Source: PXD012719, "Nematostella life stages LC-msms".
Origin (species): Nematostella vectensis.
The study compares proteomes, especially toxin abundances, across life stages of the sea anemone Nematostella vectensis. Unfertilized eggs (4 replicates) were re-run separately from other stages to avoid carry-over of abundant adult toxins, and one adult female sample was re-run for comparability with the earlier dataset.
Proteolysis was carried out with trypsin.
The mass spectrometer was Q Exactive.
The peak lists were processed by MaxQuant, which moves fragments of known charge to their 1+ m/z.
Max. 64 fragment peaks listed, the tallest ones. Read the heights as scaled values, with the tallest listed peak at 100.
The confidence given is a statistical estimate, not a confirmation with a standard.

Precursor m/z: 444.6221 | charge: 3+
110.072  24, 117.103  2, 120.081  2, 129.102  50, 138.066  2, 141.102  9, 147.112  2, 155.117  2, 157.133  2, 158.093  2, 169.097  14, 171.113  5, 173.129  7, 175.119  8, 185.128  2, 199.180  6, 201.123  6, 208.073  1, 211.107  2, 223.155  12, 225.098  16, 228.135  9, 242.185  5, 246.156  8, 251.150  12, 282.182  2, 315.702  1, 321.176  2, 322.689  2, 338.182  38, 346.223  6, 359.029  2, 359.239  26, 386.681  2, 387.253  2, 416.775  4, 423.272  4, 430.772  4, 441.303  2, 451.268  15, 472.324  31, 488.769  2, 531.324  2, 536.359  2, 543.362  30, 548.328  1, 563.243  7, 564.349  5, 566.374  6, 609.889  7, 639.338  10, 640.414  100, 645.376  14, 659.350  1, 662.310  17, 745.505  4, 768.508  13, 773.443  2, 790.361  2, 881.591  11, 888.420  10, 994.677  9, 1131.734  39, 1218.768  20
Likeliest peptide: LSHILKPAIIAR
ID confidence: 99%
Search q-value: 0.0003; Measured neutral mass: 1330.844 Da; Residues whose order the peaks leave open: none
Fragment annotation: y6 640.41, y10 1131.73, b3 338.18, y4 472.32, y5 543.36, y3 359.24, Imm-H 110.07, y11 1218.77, int. SH 225.10, b4 451.27, int. PA 169.10, y7 768.51, int. HI-CO 223.16, int. HI 251.15, y8 881.59, y9 994.68, int. PA-CO 141.10, y2 246.16, y1 175.12, y11^2 609.89, a2 173.13, y10^2 566.37, b2 201.12, int. LK 242.19, b5 564.35, b8^2 430.77, a4 423.27, y8^2 441.30, int. PAI 282.18, int. AI 185.13, y1-NH3 158.09, int. AI-CO 157.13, a5 536.36